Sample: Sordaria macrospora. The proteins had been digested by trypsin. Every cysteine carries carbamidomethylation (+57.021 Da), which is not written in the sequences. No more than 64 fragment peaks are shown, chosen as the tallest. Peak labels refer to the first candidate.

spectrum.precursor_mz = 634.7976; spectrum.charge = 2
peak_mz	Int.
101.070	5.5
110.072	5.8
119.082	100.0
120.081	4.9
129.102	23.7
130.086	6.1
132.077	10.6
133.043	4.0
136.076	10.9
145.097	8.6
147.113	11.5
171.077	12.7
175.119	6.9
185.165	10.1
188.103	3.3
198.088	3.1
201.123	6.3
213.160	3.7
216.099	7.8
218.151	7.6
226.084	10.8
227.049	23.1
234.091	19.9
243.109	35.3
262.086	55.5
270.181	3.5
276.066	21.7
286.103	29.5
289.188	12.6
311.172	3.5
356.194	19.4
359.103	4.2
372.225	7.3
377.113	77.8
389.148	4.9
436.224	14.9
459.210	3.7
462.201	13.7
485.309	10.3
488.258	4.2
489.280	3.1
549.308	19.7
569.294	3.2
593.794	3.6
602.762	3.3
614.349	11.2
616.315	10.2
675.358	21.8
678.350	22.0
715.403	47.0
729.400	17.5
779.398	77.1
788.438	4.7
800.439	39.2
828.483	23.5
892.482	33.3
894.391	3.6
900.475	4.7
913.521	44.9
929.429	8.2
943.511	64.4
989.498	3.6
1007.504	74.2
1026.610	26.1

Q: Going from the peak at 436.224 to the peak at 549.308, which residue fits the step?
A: The step is 113.084; leucine or isoleucine (L/I) has residue mass 113.084 and matches it.

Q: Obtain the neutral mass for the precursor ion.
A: 1267.581 Da = 2 × (m/z − 1.00728).

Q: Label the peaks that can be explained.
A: {"129.102": "y1-H2O", "130.086": "y1-NH3", "133.043": "imm(C(cam))", "147.113": "y1", "201.123": "y2-NH3", "218.151": "y2", "234.091": "a2", "262.086": "b2", "289.188": "y3", "359.103": "b3-H2O", "372.225": "y4-CH4SO", "377.113": "b3", "389.148": "int. CDI", "436.224": "y4", "459.210": "int. DITE", "485.309": "y5-CH4SO", "549.308": "y5", "614.349": "y6-CH4SO", "678.350": "y6", "715.403": "y7-CH4SO", "779.398": "y7", "828.483": "y8-CH4SO", "892.482": "y8", "943.511": "y9-CH4SO", "989.498": "y9-H2O", "1007.504": "y9"}

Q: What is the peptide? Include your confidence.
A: TCDITELM[Oxidation]AAK (confidence 99%)
Apparently also in the isolation window: NQIIAIQAQNR/2 at m/z 634.86, with y1 175.119, b2 243.109, b3 356.194, y4 488.258, y5 616.315, y6 729.400, y7 800.439, y8 913.521, y9 1026.610